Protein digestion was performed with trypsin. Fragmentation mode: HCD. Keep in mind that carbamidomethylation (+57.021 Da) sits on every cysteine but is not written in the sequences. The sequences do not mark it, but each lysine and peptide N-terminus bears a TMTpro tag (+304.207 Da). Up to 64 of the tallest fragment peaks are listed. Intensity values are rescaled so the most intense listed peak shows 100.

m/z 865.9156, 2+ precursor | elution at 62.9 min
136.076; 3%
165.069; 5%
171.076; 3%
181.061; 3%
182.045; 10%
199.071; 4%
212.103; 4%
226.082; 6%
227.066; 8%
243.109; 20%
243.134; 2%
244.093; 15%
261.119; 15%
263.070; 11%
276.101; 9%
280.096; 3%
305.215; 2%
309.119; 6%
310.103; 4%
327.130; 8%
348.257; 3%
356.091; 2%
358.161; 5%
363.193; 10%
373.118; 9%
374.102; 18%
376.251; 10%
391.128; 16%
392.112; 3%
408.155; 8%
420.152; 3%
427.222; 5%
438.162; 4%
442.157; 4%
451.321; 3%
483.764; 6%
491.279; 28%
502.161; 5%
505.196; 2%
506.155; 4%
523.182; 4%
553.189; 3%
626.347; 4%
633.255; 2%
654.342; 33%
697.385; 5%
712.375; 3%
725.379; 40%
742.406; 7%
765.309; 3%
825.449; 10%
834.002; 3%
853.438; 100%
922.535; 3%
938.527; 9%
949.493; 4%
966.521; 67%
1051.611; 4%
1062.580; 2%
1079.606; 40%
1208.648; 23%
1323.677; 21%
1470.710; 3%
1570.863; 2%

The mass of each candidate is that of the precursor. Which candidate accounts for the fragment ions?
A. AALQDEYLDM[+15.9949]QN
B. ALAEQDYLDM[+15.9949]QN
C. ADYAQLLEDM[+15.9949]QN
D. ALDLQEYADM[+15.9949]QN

C.

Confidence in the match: confident, 99%
Assigned peaks: 261.119 = y_2, 408.155 = y_3, 523.182 = y_4, 765.309 = y_6, 376.251 = b_1, 491.279 = b_2, 654.342 = b_3, 725.379 = b_4, 853.438 = b_5, 966.521 = b_6, 1079.606 = b_7, 1208.648 = b_8, 1323.677 = b_9, 1470.710 = b_10, 243.109 = y_2-H2O, 244.093 = y_2-NH3, 391.128 = y_3-NH3, 506.155 = y_4-NH3, 949.493 = b_6-NH3, 1062.580 = b_7-NH3, 348.257 = a_1, 626.347 = a_3, 697.385 = a_4, 938.527 = a_6, 1051.611 = a_7, 243.134 = int(LE), 263.070 = int(DM[+15.9949]), 276.101 = int(M[+15.9949]Q), 358.161 = int(LED), 374.102 = int(EDM[+15.9949]-H2O), 392.112 = int(EDM[+15.9949]), 505.196 = int(LEDM[+15.9949]), 136.076 = immonium Y, 305.215 = cleaved tag